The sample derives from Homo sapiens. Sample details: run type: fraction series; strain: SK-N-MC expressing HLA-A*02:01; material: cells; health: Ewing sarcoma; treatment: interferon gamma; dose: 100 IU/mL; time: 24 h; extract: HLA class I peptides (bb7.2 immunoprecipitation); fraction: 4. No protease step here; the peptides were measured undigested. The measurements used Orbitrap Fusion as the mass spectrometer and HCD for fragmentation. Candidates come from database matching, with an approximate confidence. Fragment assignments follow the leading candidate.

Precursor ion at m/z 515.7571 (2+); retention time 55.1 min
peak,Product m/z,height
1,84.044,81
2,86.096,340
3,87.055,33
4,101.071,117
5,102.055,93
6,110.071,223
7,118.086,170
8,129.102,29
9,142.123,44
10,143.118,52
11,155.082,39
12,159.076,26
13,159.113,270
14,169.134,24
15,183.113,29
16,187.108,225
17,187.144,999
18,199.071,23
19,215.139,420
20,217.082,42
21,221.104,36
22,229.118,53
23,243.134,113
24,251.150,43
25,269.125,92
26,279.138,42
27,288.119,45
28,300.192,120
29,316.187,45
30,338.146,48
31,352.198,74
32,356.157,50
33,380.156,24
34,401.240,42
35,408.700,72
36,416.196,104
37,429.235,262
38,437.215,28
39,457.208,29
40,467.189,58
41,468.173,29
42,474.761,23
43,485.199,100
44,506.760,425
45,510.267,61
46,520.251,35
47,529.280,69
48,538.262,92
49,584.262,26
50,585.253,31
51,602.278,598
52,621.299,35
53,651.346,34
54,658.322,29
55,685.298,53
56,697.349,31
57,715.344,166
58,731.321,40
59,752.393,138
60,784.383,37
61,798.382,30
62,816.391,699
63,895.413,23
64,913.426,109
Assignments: 118.09 is y1 +V | 602.28 is y6 | 731.32 is y7 +E | 187.11 is b2 +SV | 300.19 is b3 +L | 429.24 is b4 +E | 697.35 is b7 +PGN | 784.38 is b8 +S | 913.43 is b9 +E | 229.12 is y2-H2O | 584.26 is y6-H2O | 585.25 is y6-NH3 | 895.41 is b9-H2O | 159.11 is a2 | 401.24 is a4 | 269.13 is PGN internal | 356.16 is PGNS internal | 485.20 is PGNSE internal | 84.04 is imm E-H2O | 86.10 is imm L/I | 87.06 is imm N | 102.06 is imm E
Best hit: SVLEPGNSEV (confidence 0.99)
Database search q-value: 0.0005
From protein: RNA-binding protein RO60 (RO60, P10155)
Position in protein: 292-301
Precursor neutral mass: 1029.500 Da
Stretches of unproven order: S1-V2, P5-N7
Probably co-isolated: TLTGELHM(ox)I, charge 2, m/z 515.77; its peaks: 215.14 is b2 | 279.14 is y2 | 316.19 is b3 | 416.20 is y3 | 529.28 is y4 | 658.32 is y5 | 715.34 is y6 | 752.39 is b7 | 816.39 is y7